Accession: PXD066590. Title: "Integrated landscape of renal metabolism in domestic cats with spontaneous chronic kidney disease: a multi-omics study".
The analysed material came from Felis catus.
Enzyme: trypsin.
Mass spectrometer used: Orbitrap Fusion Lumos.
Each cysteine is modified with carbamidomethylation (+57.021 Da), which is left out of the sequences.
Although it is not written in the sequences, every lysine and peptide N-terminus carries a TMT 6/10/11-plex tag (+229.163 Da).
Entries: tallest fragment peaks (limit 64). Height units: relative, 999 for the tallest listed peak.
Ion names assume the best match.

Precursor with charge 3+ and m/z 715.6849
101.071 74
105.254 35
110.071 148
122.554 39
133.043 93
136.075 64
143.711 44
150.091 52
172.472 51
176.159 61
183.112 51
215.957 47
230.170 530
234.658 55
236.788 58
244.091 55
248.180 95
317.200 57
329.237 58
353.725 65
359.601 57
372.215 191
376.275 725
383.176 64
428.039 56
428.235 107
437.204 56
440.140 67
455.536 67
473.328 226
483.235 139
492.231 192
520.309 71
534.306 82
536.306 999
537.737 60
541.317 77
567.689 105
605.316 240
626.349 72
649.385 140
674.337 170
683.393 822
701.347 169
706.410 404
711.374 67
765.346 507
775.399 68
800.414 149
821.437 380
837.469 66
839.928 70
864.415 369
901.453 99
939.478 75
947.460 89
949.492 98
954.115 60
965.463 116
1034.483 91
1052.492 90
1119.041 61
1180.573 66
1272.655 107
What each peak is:
y2	536.31
y1	376.28
tag ion	230.17
b4	765.35
y4	706.41
y5	821.44
b5	864.42
b3	605.32
b2	492.23
b4-64	701.35
b5-64	800.41
y3	649.39
b6	965.46
b2-64	428.24
y6	949.49
imm. C(cam)	133.04
b7-18	1034.48
b7	1052.49
b3-64	541.32
imm. Q	101.07
y9	1180.57
internal-QD	244.09
Top candidate: M(ox)DLCVTSGSQDGLCK [very high, 99%]
Molecular formula: C81[13C]8H151N21[15N]2O31S3
Precursor error: +0.5 ppm
Matched intensity: 58%
Backbone bonds with an ion: 12 of 14
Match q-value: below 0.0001
Precursor neutral mass: 2144.033 Da